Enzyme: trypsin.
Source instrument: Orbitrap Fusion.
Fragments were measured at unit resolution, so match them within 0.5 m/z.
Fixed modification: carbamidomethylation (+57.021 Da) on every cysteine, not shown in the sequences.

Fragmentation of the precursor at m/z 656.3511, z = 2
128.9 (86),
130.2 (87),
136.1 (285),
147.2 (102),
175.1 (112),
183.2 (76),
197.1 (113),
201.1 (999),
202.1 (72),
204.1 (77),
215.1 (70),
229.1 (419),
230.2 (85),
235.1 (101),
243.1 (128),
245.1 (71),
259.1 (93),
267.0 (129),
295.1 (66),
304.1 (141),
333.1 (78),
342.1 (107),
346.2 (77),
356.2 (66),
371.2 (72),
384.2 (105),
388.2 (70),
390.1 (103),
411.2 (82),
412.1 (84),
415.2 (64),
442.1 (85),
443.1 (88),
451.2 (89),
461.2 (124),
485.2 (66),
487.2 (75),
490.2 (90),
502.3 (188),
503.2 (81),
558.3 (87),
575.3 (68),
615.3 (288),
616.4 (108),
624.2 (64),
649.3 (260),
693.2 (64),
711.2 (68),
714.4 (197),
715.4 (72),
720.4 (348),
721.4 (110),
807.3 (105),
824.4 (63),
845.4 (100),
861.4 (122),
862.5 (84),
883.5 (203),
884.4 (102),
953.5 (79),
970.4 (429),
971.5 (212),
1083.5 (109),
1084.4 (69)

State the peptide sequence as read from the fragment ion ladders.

The neutral mass calculated from the precursor m/z 656.3511 and charge 2+ is 1310.688 Da.

y ions: C-terminus first, starting mass water plus a proton (19.018):
y1 147.2: +128.2 = K/Q
y3 388.2: +241.0 = a gap that may be K/Q + L/I (this step gives no order)
y4 502.3: +114.1 = N
y5 649.3: +147.0 = F
y6 720.4: +71.1 = A
y7 883.5: +163.1 = Y
y8 970.4: +86.9 = S
y9 1083.5: +113.1 = L/I
The last y ion falls 228.2 short of MH+, which corresponds to a gap that may be D + L/I, or E + V, or M + P, or N + N (this step gives no order)

b-ion ladder, read starting at the N-terminus, from a single proton (1.007):
b2 229.1: +228.1 = a gap that may be D + L/I, or E + V, or M + P, or N + N (this step gives no order)
b3 342.1: +113.0 = L/I

These singly charged ions give only part of the sequence: [gap 228.1]LSYAFN[gap 241.0](K/Q). Any L could be I.

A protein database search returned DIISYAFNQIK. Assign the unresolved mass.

The gap of 228.1 is DI, calculated 228.111.
The gap of 241.0 is QI, calculated 241.143.
The peptide's calculated mass is 1310.687 Da.

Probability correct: 99%
Annotated peaks:
201.1  a2
970.4  y8
229.1  b2
720.4  y6
136.1  imm Y
649.3  y5
971.5  y8 13C
883.5  y7
502.3  y4
243.1  y2-NH3
721.4  y6 13C
1083.5  y9
342.1  b3
147.2  y1
884.4  y7 13C
442.1  y7²⁺
411.2  b4-H2O
503.2  y4 13C
953.5  y8-NH3
371.2  y3-NH3
388.2  y3
1084.4  y9 13C
485.2  y4-NH3